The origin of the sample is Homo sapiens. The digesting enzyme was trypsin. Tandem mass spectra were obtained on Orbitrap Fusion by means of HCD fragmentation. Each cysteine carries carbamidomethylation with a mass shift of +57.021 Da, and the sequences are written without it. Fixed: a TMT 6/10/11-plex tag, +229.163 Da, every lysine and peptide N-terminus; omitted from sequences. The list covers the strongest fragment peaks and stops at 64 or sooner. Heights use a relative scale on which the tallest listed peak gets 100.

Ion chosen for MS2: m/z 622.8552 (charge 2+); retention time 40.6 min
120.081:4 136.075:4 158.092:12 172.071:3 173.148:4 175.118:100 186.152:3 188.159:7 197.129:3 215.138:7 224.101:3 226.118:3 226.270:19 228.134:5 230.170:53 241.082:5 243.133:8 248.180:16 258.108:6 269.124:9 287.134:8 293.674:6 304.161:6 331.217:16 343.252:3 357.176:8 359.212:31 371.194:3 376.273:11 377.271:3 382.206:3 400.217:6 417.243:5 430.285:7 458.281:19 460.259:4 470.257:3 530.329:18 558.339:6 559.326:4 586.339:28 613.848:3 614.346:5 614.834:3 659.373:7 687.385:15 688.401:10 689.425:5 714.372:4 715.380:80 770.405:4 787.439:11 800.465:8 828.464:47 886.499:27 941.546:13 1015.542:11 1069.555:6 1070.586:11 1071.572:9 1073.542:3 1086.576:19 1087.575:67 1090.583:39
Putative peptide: EVQELLER, secure, 99%
Elemental formula: C51[13C]4H94N13[15N]O18 | Explained intensity: 65% | Backbone bonds with an ion: 7 of 7 | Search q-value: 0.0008 | Source protein: Radical S-adenosyl methionine domain-containing protein 1, mitochondrial (RSAD1, Q9HA92) | Location: 389-396 | Taxon: Homo sapiens
Annotation:
120.081 4 ?
136.075 4 ?
158.092 12 y1-NH3
172.071 3 ?
173.148 4 ?
175.118 100 y1
186.152 3 ?
188.159 7 ?
197.129 3 ?
215.138 7 int EL-CO
224.101 3 ?
226.118 3 ?
226.270 19 ?
228.134 5 int VQ
230.170 53 intact tag
241.082 5 ?
243.133 8 int EL
248.180 16 ?
258.108 6 int QE
269.124 9 ?
287.134 8 y2-NH3
293.674 6 ?
304.161 6 y2
331.217 16 a1
343.252 3 ?
357.176 8 int VQE
359.212 31 b1
371.194 3 int QEL
376.273 11 ?
377.271 3 ?
382.206 3 ?
400.217 6 y3-NH3
417.243 5 y3
430.285 7 a2
458.281 19 b2
460.259 4 ?
470.257 3 int VQEL
530.329 18 y4
558.339 6 a3
559.326 4 ?
586.339 28 b3
613.848 3 parent-H2O^2+
614.346 5 parent-NH3^2+
614.834 3 ?
659.373 7 y5
687.385 15 a4
688.401 10 ?
689.425 5 ?
714.372 4 ?
715.380 80 b4
770.405 4 y6-NH3
787.439 11 ?
800.465 8 a5
828.464 47 b5
886.499 27 y7
941.546 13 b6
1015.542 11 ?
1069.555 6 ?
1070.586 11 b7
1071.572 9 ?
1073.542 3 ?
1086.576 19 ?
1087.575 67 ?
1090.583 39 ?